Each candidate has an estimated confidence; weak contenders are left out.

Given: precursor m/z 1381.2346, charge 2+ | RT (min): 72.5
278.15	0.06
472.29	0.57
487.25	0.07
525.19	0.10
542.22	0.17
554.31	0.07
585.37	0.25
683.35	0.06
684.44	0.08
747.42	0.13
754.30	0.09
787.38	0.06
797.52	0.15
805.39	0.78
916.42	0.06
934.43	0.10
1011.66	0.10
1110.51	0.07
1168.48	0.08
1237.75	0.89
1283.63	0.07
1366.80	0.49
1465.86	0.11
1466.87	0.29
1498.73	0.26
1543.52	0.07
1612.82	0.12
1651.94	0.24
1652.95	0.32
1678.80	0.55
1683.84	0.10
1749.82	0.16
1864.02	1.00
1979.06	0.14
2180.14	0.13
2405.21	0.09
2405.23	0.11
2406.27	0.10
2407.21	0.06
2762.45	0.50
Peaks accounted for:
472.29	y4
542.22	internal PESNN
585.37	y5
684.44	y6
797.52	y7
1011.66	y9
1110.51	b10
1237.75	y11
1366.80	y12
1465.86	y13
1651.94	y14
1652.95	y14 iso1
1864.02	y16
2405.23	y21
Top hit: DKIPESNNPDWVEPETILVIPSIR, highly likely
Theoretical neutral mass: 2760.4334 Da; Precursor mass error: +7.7 ppm; Intensity explained: 51%; Protein match: Membrane protein TmpB (FUT82_12895, A0AAE6IVN6); Protein positions: 331-354; Measured neutral mass: 2760.455 Da; Stretches of unproven order: D1-I3, P4-N8, P9-D10, P14-E15, T16-I17, P21-R24

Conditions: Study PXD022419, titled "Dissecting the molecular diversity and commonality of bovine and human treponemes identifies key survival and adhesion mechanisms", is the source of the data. Experimental condition: organism: Treponema phagedenis; material: cell pellet. Enzyme used for proteolysis: trypsin. The instrument in this experiment was Q Exactive.